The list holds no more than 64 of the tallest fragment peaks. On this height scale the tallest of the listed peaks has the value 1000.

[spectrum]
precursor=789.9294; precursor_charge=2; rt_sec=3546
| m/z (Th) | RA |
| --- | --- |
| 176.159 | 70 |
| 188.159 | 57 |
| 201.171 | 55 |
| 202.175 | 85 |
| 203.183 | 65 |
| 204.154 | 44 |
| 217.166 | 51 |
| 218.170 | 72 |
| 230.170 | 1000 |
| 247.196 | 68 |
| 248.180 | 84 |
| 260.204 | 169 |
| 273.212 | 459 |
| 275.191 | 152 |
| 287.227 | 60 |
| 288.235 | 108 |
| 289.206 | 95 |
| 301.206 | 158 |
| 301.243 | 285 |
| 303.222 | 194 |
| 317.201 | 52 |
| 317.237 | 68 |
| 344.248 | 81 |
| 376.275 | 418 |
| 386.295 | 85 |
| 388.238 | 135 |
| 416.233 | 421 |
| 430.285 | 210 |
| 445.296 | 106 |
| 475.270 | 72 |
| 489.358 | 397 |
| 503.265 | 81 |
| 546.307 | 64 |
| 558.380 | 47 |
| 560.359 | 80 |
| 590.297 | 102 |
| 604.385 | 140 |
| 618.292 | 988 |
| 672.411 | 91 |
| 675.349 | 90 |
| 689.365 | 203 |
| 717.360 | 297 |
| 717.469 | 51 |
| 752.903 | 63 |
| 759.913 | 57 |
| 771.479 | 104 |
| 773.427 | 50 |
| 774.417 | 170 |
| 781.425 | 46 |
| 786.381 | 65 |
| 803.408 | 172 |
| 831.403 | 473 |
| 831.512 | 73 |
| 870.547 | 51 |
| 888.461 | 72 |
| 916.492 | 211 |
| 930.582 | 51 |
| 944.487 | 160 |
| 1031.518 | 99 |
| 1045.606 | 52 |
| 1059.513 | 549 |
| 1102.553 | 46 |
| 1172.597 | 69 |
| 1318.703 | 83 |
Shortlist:
#1 [TMT6plex]-TTYFNYPSK[TMT6plex]	45%
Peaks accounted for: 230.170: tag ion; 376.275: y1; 303.222: a1; 445.296: y2-H2O; 560.359: y3; 781.425: prec-NH3++

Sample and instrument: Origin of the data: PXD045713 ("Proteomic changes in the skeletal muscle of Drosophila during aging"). Organism(s): Drosophila melanogaster. Conditions of this sample: run type: fraction series; strain: w1118; material: thorax (skeletal muscle), male; mixed conditions: age 1 week and 8 weeks; fraction: 5. Protease: trypsin. Instrument = Orbitrap Fusion; fragmentation = HCD.